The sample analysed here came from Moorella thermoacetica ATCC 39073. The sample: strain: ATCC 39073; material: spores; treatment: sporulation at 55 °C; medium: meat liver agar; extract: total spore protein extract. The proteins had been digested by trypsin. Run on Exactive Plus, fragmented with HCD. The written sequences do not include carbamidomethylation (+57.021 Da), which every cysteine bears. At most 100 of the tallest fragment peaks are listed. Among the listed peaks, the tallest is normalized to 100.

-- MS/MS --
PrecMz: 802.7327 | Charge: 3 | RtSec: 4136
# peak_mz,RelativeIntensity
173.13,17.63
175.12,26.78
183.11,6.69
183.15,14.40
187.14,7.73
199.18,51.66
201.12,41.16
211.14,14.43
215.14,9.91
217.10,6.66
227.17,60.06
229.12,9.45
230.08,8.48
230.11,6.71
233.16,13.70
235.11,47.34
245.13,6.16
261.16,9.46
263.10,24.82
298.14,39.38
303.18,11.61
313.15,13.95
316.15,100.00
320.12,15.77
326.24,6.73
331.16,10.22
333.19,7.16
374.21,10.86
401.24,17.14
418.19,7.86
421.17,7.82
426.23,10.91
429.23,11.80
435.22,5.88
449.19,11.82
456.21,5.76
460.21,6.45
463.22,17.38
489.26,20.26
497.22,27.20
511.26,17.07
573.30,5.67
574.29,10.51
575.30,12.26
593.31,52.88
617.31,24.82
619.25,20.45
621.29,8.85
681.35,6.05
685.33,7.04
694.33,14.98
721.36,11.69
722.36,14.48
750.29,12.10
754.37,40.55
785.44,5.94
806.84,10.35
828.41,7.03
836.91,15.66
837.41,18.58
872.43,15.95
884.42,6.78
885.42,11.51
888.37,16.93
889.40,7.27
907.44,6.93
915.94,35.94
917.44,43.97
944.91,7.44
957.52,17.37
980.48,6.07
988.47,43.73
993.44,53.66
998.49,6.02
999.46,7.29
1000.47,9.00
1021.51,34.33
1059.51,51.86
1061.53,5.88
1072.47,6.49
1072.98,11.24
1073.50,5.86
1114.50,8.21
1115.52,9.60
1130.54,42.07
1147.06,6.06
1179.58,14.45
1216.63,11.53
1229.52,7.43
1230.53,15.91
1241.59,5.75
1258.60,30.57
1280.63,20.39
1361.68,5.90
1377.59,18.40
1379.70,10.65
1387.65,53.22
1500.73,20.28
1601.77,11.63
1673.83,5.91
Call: ISDLFSAATIEQAAAYHQWQR
Match probability: 0.99
PTMs: none | Formula: C108H160N30O33 | Calculated monoisotopic mass: 2405.1764 Da | Precursor mass error: -0.1 ppm | Matched intensity: 52% | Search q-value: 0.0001 | Order not fixed by the main ion series: none
Fragment annotation:
- 175.12: y1
- 303.18: y2
- 489.26: y3
- 245.13: y3++
- 617.31: y4
- 754.37: y5
- 917.44: y6
- 988.47: y7
- 1059.51: y8
- 1130.54: y9
- 1258.60: y10
- 1387.65: y11
- 694.33: y11++
- 1500.73: y12
- 1601.77: y13
- 836.91: y14++
- 872.43: y15++
- 915.94: y16++
- 1147.06: y20++
- 201.12: b2
- 316.15: b3
- 429.23: b4
- 621.29: y10-NH3++
- 907.44: y16-NH3++
- 980.48: y17-H2O++
- 183.11: b2-H2O
- 298.14: b3-H2O
- 173.13: a2
- 401.24: a4
- 187.14: internal-TI-CO
- 215.14: internal-TI
- 217.10: internal-FS-H2O
- 229.12: internal-DL
- 230.11: internal-SAA
- 233.16: internal-LF-CO
- 235.11: internal-FS
- 261.16: internal-LF
- 331.16: internal-SAAT
- 463.22: internal-SDLF
- 837.41: y14++ M+1
Probably mixed in: ILVTGTPM[Oxidation]ALPYWK, 2+, precursor 803.44. Ions: b2 227.17, b3 326.24, y2 333.19, y4 593.31, y8 1021.51, y10 1179.58, y11 1280.63, y12 1379.70